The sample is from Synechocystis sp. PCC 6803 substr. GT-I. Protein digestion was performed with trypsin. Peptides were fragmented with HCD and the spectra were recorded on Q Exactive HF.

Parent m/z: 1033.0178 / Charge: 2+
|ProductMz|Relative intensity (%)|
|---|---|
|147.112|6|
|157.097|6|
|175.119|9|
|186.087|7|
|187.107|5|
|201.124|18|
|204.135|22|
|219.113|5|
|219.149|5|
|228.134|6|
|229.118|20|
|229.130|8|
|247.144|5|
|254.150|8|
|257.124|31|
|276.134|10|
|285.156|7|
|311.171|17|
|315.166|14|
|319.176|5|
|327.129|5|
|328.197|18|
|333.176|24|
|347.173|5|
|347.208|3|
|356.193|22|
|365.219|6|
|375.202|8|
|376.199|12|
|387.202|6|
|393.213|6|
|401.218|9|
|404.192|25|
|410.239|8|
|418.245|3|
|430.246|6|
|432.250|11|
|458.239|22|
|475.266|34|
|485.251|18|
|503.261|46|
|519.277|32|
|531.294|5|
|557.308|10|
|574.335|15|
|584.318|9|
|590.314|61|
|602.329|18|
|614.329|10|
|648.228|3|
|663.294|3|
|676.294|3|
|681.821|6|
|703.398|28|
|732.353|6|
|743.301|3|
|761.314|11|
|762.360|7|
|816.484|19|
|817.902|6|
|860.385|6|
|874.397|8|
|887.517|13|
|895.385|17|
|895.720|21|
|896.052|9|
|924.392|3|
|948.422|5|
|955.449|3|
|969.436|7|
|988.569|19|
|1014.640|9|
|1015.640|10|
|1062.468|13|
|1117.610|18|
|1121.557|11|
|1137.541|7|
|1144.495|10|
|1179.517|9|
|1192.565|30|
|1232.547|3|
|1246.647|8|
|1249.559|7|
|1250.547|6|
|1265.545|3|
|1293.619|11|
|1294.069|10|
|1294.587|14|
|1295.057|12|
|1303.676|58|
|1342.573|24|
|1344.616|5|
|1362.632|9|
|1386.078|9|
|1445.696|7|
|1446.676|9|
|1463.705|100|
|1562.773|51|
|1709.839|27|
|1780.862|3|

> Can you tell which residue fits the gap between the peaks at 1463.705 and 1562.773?
Taking the difference yields 99.068, in agreement with valine (V), residue mass 99.068.

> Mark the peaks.
147.112 = y1 +K; 204.135 = y2 +G; 333.176 = y3 +E; 432.250 = y4 +V; 519.277 = y5 +S; 590.314 = y6 +A; 703.398 = y7 +I; 816.484 = y8 +L; 887.517 = y9 +A; 988.569 = y10 +T; 1117.610 = y11 +E; 1246.647 = y12 +E; 1303.676 = y13 +G; 1463.705 = y14 +C(cam); 732.353 = y14(2+); 1562.773 = y15 +V; 1709.839 = y16 +F; 1780.862 = y17 +A; 157.097 = b2 +VG; 228.134 = b3 +A; 285.156 = b4 +G; 356.193 = b5 +A; 503.261 = b6 +F; 602.329 = b7 +V; 762.360 = b8 +C(cam); 948.422 = b10 +GE; 1249.559 = b13 +ETA; 1362.632 = b14 +L; 187.107 = y2-NH3; 315.166 = y3-H2O; 1445.696 = y14-H2O; 1446.676 = y14-NH3; 485.251 = b6-H2O; 584.318 = b7-H2O; 1344.616 = b14-H2O; 328.197 = a5; 475.266 = a6; 574.335 = a7; 186.087 = int(GAG); 201.124 = int(VE-CO); 219.113 = int(AF); 219.149 = int(FV-CO); 229.118 = int(VE); 247.144 = int(FV); 257.124 = int(GAGA); 276.134 = int(GAF); 347.173 = int(AGAF); 375.202 = int(GAFV)

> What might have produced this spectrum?
VGAGAFVC(cam)GEETALIASVEGK
P(correct): 0.99